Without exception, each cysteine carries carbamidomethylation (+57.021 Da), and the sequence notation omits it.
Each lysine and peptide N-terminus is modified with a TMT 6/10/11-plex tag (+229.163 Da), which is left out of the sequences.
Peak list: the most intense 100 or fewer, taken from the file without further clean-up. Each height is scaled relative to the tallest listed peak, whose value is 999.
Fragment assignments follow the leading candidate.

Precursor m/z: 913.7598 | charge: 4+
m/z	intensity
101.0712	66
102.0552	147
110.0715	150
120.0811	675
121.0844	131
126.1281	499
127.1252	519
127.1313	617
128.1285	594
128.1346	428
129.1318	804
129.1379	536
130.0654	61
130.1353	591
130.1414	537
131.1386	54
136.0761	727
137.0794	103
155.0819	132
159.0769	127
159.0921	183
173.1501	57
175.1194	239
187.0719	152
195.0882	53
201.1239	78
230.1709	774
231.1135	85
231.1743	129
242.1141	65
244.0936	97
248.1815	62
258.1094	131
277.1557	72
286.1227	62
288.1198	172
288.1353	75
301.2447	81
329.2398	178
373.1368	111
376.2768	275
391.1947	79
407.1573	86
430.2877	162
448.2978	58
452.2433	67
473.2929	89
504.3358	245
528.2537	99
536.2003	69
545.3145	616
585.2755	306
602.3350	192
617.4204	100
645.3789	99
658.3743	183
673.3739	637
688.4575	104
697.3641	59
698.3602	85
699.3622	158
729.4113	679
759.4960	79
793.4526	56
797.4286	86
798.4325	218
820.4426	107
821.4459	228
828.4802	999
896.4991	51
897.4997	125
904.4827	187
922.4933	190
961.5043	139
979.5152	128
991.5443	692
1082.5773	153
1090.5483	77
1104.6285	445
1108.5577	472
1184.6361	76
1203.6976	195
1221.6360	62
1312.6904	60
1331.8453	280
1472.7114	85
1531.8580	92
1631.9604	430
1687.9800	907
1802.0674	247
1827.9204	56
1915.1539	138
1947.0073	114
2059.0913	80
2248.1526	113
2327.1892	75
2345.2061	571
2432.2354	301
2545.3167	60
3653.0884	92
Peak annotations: y1 +K 376.28, y2 +Q 504.34, y3 +L 617.42, y4 +A 688.46, y5 +A 759.50, y8 +KSQ 1331.85, y12 1687.98, b3 +GSV 473.29, b6 +AGG 658.37, b7 +A 729.41, b8 +V 828.48, b9 +Y 991.54, b10 +L 1104.63, b11 +V 1203.70, internal GPS 242.11, internal DQE 373.14, internal YDQ 407.16, internal YDQE 536.20, immonium Q 101.07, immonium E 102.06, immonium Y 136.08, whole tag 230.17, reporter ion 126.13, reporter ion 127.13, reporter ion 127.13, reporter ion 128.13, reporter ion 128.13, reporter ion 129.13, reporter ion 129.14, reporter ion 130.14, reporter ion 130.14, reporter ion 131.14, immonium Y iso1 137.08, whole tag iso1 231.17
Best match: GSVAGGAVYLVYDQELLGPSDKSQAALQK, probability 0.99
Calculated monoisotopic mass: 3651.0128 Da; Precursor error: -0.7 ppm; Share of listed intensity explained: 55%; Bond coverage: 14 of 28; From protein: MICOS complex subunit MIC13 (MICOS13, Q5XKP0); Protein positions: 15-43; Precursor neutral mass: 3651.010 Da; Residues whose order the peaks leave open: G1-V3, A4-G6, Y12-L17, G18-D21, K22-Q24

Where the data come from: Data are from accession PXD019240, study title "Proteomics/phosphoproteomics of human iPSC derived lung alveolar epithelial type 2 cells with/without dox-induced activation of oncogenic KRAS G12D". The sample was obtained from Homo sapiens. Sample conditions: strain: iPSC line with NKX2-1 GFP and SFTPC tdTomato reporters; material: iPSC-derived alveolar epithelial type 2 cells; genotype: doxycycline-inducible KRAS G12D in AAVS1; extract: whole proteome; tmt mix: doxycycline vs vehicle. Proteolysis: trypsin. Instrument of acquisition: Q Exactive HF-X. Processing: isotope clusters collapsed and converted to charge 1; other peaks left as measured.